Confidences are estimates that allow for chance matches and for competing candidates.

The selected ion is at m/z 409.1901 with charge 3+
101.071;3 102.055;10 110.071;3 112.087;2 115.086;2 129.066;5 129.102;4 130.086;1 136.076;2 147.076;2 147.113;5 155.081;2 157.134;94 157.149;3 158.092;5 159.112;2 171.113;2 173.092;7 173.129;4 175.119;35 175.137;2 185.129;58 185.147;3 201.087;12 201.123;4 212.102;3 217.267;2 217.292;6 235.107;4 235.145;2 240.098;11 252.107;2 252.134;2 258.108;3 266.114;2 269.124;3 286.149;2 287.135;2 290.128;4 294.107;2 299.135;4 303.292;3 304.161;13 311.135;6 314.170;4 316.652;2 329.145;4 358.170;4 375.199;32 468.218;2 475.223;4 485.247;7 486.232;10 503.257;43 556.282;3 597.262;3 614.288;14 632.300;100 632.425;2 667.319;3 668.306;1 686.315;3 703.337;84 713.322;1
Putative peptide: VM(ox)EAFEQAER (fairly confident, 95%)
Formula: C51H80N14O19S
Taxon: Homo sapiens
Measured neutral mass: 1224.548 Da
Residues the ladder does not order: V1-F5
Peak labels:
101.071;3[imm Q] 102.055;10[imm E] 110.071;3[?] 112.087;2[imm R-NH3] 115.086;2[?] 129.066;5[?] 129.102;4[?] 130.086;1[?] 136.076;2[?] 147.076;2[?] 147.113;5[?] 155.081;2[?] 157.134;94[?] 157.149;3[?] 158.092;5[y1-NH3] 159.112;2[?] 171.113;2[?] 173.092;7[internal EA-CO] 173.129;4[?] 175.119;35[y1] 175.137;2[?] 185.129;58[?] 185.147;3[?] 201.087;12[internal EA] 201.123;4[?] 212.102;3[?] 217.267;2[?] 217.292;6[?] 235.107;4[?] 235.145;2[?] 240.098;11[internal EQ-H2O] 252.107;2[?] 252.134;2[y4++] 258.108;3[internal EQ] 266.114;2[?] 269.124;3[?] 286.149;2[y2-H2O] 287.135;2[y2-NH3] 290.128;4[?] 294.107;2[?] 299.135;4[?] 303.292;3[?] 304.161;13[y2] 311.135;6[internal EQA-H2O] 314.170;4[?] 316.652;2[y5++] 329.145;4[internal EQA] 358.170;4[y3-NH3] 375.199;32[y3] 468.218;2[?] 475.223;4[?] 485.247;7[y4-H2O] 486.232;10[y4-NH3] 503.257;43[y4] 556.282;3[?] 597.262;3[?] 614.288;14[y5-H2O] 632.300;100[y5] 632.425;2[?] 667.319;3[?] 668.306;1[?] 686.315;3[?] 703.337;84[?] 713.322;1[?]

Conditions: The sample under study is from Homo sapiens. Conditions of this sample: material: brain tissue; clinical group: control. The sample was digested using trypsin. Instrument and fragmentation method: Q Exactive HF, HCD.